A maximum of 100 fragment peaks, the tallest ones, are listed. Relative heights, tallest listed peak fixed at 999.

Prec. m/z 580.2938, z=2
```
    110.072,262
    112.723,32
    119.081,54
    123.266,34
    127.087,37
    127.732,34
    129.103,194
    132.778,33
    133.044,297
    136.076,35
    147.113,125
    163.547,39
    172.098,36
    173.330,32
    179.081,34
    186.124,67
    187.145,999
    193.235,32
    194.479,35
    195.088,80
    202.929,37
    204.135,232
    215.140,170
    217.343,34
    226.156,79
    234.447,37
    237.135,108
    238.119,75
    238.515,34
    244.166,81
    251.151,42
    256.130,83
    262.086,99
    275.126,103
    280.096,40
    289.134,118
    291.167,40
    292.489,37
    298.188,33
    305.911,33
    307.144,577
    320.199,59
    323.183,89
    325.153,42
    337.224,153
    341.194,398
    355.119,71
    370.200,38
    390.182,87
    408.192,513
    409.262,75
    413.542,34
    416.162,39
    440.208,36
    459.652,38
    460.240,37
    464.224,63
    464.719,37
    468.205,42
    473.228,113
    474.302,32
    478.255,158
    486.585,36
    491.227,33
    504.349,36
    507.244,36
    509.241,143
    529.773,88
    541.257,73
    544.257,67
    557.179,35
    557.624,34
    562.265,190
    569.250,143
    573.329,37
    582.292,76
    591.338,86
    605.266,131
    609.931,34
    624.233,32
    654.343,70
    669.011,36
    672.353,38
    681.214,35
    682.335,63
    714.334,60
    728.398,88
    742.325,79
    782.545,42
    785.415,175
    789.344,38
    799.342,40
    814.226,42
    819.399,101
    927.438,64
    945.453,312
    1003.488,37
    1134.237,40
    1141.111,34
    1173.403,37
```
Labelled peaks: imm. H 110.072 | y1-18 129.103 | imm. C(cam) 133.044 | y1 147.113 | y2-18 186.124 | a2 187.145 | y2 204.135 | b2 215.140 | y3-18 323.183 | y3 341.194 | internal C[+57.0215]GH 355.119 | y4-18 460.240 | y8-17^2+ 464.719 | internal LC[+57.0215]GH 468.205 | y8^2+ 473.228 | y4 478.255 | b9^2+ 507.244 | y9^2+ 529.773 | a5 541.257 | b5 569.250 | y5 591.338 | a6 654.343 | b6 682.335 | y6 728.398 | y7 785.415 | b7 819.399 | y8 945.453
Top hit: TLC[+57.0215]GHLHHGK
Confidence: almost certain, 99%
Formula: C49H78N18O13S; Error: +1.2 ppm; Matched intensity: 48%; Bonds covered: 9 of 9; Source protein: 116 kDa U5 small nuclear ribonucleoprotein component (EFTUD2, Q15029); Location: 133-142; Organism: Homo sapiens; Measured neutral mass: 1158.573 Da

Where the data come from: The sample originates from Homo sapiens. Recorded for this sample: clinical group: histologically normal; time: adult; material: frontal cortex; extract: basic reversed-phase peptide fractionation; method: basic reversed-phase fractionation, LTQ Orbitrap Elite; fraction: 06. Fragmentation = HCD.